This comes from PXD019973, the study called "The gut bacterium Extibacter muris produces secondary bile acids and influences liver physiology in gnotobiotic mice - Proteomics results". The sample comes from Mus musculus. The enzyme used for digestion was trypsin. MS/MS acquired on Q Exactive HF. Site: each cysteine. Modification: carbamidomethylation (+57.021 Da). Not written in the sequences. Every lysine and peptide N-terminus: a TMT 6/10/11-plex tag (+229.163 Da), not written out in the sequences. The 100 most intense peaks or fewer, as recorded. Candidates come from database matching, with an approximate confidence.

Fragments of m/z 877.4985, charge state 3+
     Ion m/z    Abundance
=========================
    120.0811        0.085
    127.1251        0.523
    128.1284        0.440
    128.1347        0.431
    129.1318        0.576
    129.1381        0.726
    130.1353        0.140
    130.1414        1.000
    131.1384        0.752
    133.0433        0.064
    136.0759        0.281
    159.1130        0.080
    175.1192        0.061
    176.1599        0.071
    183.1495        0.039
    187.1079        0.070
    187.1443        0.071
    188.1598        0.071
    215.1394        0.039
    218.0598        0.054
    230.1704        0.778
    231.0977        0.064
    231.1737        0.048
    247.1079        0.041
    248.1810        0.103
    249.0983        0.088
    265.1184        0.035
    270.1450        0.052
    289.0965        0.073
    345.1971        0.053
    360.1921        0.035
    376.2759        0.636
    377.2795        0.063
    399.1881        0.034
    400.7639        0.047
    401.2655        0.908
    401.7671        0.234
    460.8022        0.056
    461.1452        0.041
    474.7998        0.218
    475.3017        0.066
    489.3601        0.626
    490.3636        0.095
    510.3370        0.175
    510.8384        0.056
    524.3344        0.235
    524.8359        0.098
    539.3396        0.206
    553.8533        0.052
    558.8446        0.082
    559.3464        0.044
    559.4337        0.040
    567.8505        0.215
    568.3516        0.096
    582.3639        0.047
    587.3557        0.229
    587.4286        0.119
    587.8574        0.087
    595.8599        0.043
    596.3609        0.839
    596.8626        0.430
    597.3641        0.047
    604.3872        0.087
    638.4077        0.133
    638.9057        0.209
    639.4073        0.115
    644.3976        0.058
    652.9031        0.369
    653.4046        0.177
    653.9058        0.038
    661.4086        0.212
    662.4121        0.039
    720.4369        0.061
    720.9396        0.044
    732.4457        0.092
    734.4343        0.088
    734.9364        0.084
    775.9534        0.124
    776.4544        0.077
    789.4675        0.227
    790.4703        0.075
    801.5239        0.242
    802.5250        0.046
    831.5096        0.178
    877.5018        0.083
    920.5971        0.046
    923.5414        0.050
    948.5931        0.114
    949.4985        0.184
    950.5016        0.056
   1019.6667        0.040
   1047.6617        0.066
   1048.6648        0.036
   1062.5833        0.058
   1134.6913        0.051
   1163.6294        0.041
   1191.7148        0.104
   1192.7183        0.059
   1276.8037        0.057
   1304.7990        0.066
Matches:
#1 KVDFVSGLYTLCGAGDIK, almost certain
Mods: only the fixed ones
Chemical formula: C111[13C]12H199N24[15N]3O33S
Monoisotopic mass: 2629.4758 Da
Intensity explained: 86%
Cleavages seen: 16 of 17
Taxon: Mus musculus
Stretches of unproven order: V2-D3
Identified fragments:
- 120.0811: immonium F
- 127.1251: reporter
- 128.1284: reporter
- 128.1347: reporter
- 129.1318: reporter
- 129.1381: reporter
- 130.1353: reporter
- 130.1414: reporter
- 131.1384: reporter
- 133.0433: immonium C(cam)
- 136.0759: immonium Y
- 159.1130: int(VS-CO)
- 187.1079: int(VS)
- 187.1443: int(TL-CO)
- 215.1394: int(TL)
- 218.0598: int(CG)
- 230.1704: cleaved tag
- 231.1737: cleaved tag isotope
- 247.1079: int(YT-H2O)
- 265.1184: int(YT)
- 289.0965: int(CGA)
- 376.2759: y1
- 377.2795: y1 isotope
- 401.2655: b3++
- 401.7671: b3++ isotope
- 474.7998: b4++
- 475.3017: b4++ isotope
- 489.3601: y2
- 490.3636: y2 isotope
- 524.3344: b5++
- 524.8359: b5++ isotope
- 558.8446: b6-H2O++
- 559.3464: b6-H2O++ isotope
- 559.4337: a1
- 567.8505: b6++
- 568.3516: b6++ isotope
- 587.3557: y3-NH3
- 587.4286: b1
- 596.3609: b7++
- 596.8626: b7++ isotope
- 597.3641: b7++ 2nd isotope
- 604.3872: y3
- 652.9031: b8++
- 653.4046: b8++ isotope
- 653.9058: b8++ 2nd isotope
- 661.4086: y4
- 662.4121: y4 isotope
- 732.4457: y5
- 734.4343: b9++
- 734.9364: b9++ isotope
- 775.9534: b10-H2O++
- 776.4544: b10-H2O++ isotope
- 789.4675: y6
- 790.4703: y6 isotope
- 801.5239: b3
- 802.5250: b3 isotope
- 877.5018: prec+++
- 920.5971: a4
- 948.5931: b4
- 949.4985: y7
- 950.5016: y7 isotope
- 1019.6667: a5
- 1047.6617: b5
- 1048.6648: b5 isotope
- 1062.5833: y8
- 1134.6913: b6
- 1163.6294: y9
- 1191.7148: b7
- 1192.7183: b7 isotope
- 1276.8037: a8
- 1304.7990: b8